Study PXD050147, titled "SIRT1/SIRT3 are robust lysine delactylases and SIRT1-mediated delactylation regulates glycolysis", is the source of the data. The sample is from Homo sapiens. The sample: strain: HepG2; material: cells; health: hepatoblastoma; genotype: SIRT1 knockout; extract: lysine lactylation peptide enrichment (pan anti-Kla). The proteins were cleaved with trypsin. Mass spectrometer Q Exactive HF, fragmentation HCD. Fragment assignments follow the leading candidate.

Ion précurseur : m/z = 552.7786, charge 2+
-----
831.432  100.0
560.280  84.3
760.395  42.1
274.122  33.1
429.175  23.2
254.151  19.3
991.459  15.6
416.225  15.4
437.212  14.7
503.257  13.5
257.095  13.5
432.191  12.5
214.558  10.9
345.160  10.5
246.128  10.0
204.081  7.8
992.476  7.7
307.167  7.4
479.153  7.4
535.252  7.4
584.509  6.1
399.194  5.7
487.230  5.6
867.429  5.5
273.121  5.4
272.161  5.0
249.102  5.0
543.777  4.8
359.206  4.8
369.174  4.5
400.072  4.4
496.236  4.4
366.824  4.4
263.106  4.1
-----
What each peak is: y(3) +PSR = 359.206, y(4) +G = 416.225, y(5) +S = 503.257, y(6) +G = 560.280, y(7) +K[Lactyl] = 760.395, y(8) +A = 831.432, y(9) +C[Carbamidomethyl] = 991.459, y(9)^2+ = 496.236, b(2) +LC[Carbamidomethyl] = 274.122, b(3) +A = 345.160, y(4)-NH3 = 399.194, y(9)-H2O^2+ = 487.230, a(2) = 246.128, p-H2O^2+ = 543.777, internal AK[Lactyl] = 272.161, internal C[Carbamidomethyl]AK[Lactyl] = 432.191
Possible sequences:
* LC[Carbamidomethyl]AK[Lactyl]GSGPSR (90%)
PTMs: carbamidomethylation on C2 and lactylation on K4 | Elemental formula: C44H77N15O16S | Calculated mass: 1103.5393 Da | Error: +3.0 ppm | Intensity explained: 70% | Backbone bonds with an ion: 7 of 9 | Taxon: Homo sapiens | Measured neutral mass: 1103.543 Da | Residues the ladder does not order: P8-R10